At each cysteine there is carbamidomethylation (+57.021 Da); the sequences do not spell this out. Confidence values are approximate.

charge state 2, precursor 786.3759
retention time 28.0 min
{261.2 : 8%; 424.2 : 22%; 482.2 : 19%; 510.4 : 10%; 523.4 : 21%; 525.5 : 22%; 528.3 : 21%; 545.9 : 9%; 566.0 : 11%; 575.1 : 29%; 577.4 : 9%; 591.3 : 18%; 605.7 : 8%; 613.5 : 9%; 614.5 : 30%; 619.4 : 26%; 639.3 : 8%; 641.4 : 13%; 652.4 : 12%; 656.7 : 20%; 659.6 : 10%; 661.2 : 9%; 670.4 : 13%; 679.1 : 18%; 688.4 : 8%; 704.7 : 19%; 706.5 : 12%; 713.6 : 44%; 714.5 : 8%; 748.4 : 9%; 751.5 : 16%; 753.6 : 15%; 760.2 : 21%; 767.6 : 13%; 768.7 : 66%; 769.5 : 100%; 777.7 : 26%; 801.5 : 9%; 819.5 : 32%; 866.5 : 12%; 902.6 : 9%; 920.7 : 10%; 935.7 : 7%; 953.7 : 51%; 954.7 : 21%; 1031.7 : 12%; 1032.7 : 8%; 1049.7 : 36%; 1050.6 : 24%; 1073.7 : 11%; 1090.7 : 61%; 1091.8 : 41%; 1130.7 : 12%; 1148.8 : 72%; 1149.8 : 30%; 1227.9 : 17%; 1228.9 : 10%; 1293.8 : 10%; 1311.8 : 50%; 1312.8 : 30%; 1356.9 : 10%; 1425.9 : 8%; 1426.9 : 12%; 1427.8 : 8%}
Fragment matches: 261.2: y2; 424.2: y3; 482.2: b4; 523.4: y4; 525.5: b9++; 545.9: y9++; 575.1: b10++; 591.3: a5; 605.7: y10-H2O++; 614.5: y10++; 619.4: b5; 652.4: y5; 679.1: y11++; 688.4: b6-H2O; 706.5: b6; 713.6: b12++; 753.6: y6; 777.7: p-H2O++; 801.5: b7-H2O; 819.5: b7; 866.5: y7; 902.6: b8-H2O; 920.7: b8; 935.7: y8-H2O; 953.7: y8; 954.7: y8 isotope; 1031.7: b9-H2O; 1032.7: b9-H2O isotope; 1049.7: b9; 1050.6: b9 isotope; 1073.7: y9-NH3; 1090.7: y9; 1091.8: y9 isotope; 1130.7: b10-H2O; 1148.8: b10; 1149.8: b10 isotope; 1227.9: y10; 1228.9: y10 isotope; 1293.8: b11-H2O; 1311.8: b11; 1312.8: b11 isotope; 1356.9: y11; 1425.9: b12
Peptide: SQEHHSLTEVYNK
Reliability: 0.99
Mods: none
Bond coverage: 11 of 12
Observed mass: 1570.737 Da

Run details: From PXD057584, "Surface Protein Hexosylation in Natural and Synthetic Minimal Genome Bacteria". The study's record names Mycoplasmoides genitalium G37 and Mycoplasma mycoides subsp. capri str. GM12. Sample details: strain: JCVI-Syn3A; material: membrane-enriched cell fraction; genotype: synthetic minimal genome; medium: SP4 medium with 3 mg/mL maltose; time: stationary phase; extract: trypsin/Lys-C digest, C18 cleanup. Protease: trypsin. Instrument = LTQ Orbitrap Velos Pro. Fragment masses are of low resolution, good to about 0.5 m/z.